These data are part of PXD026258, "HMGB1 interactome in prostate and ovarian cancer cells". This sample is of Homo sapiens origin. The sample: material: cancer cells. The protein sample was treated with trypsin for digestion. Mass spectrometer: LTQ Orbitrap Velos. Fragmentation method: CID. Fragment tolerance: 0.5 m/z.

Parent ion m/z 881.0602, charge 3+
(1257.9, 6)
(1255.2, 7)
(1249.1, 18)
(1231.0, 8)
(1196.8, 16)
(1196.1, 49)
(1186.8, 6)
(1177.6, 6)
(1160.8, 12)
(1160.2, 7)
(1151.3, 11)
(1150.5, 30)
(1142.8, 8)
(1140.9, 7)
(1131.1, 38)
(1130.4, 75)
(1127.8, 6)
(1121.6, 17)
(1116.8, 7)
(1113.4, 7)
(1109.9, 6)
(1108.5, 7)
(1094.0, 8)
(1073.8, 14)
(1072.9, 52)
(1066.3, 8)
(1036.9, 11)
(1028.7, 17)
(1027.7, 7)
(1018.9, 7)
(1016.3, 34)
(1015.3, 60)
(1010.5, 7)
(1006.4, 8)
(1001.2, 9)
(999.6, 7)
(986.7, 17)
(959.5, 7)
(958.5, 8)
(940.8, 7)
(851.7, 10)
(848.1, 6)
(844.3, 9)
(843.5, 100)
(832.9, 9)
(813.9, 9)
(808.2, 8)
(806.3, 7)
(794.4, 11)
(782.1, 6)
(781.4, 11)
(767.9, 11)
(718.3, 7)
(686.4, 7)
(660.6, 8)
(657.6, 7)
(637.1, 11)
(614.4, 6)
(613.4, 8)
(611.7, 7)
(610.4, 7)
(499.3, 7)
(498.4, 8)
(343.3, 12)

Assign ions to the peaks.
343.3 [y3]; 498.4 [b5]; 610.4 [y6]; 611.7 [b12++]; 613.4 [b6]; 637.1 [y12++]; 767.9 [y14++]; 808.2 [b15++]; 832.9 [y15++]; 843.5 [y23+++]; 851.7 [b16++]; 986.7 [y18++]; 1010.5 [y10-NH3]; 1015.3 [y19++]; 1027.7 [y10]; 1072.9 [y20++]; 1108.5 [b11]; 1130.4 [y21++]

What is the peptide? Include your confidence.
{"GGHMDDGGYSMNFNMSSSRGPLPVK": "99%"}

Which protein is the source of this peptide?
RNA-binding motif protein, X chromosome (RBMX, P38159), residues 126 to 150 (other genes whose proteins hold it: 1).